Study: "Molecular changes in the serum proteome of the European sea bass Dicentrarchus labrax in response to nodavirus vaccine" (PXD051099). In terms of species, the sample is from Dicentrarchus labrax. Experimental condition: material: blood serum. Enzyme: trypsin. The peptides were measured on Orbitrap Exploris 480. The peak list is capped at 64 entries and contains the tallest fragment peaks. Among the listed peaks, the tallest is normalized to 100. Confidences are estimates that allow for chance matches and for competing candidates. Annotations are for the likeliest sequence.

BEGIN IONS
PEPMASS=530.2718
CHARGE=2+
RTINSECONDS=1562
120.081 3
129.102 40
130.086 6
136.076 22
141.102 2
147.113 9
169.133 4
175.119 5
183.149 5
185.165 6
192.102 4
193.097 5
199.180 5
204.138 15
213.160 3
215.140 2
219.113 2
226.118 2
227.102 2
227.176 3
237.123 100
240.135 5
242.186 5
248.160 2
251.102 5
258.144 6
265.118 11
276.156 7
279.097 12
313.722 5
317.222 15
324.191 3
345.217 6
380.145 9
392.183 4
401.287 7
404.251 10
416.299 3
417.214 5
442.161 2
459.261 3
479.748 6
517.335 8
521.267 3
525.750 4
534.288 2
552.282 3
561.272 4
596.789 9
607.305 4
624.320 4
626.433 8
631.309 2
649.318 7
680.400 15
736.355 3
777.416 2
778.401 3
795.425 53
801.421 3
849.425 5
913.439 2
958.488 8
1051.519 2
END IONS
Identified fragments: {"237.123": "a(2)", "795.425": "y(6)", "129.102": "y(1)-H2O", "136.076": "immonium Y", "680.400": "y(5)", "279.097": "int. YD", "265.118": "b(2)", "404.251": "y(3)", "147.113": "y(1)", "380.145": "b(3)", "517.335": "y(4)", "958.488": "y(7)", "276.156": "y(2)", "130.086": "y(1)-NH3", "479.748": "y(7)++", "258.144": "y(2)-H2O", "242.186": "int. LK", "251.102": "int. YD-CO", "392.183": "int. DYL", "521.267": "precursor-H2O++", "778.401": "y(6)-NH3", "777.416": "y(6)-H2O", "913.439": "b(7)", "442.161": "int. YDY"}
Ranked matches:
  TYDYLKEK (firm)
Modified residues: none
Chemical formula: C49H74N10O16
Matched intensity: 66%
Cleavages seen: 7 of 7
Protein's organism: Dicentrarchus labrax
Measured neutral mass: 1058.529 Da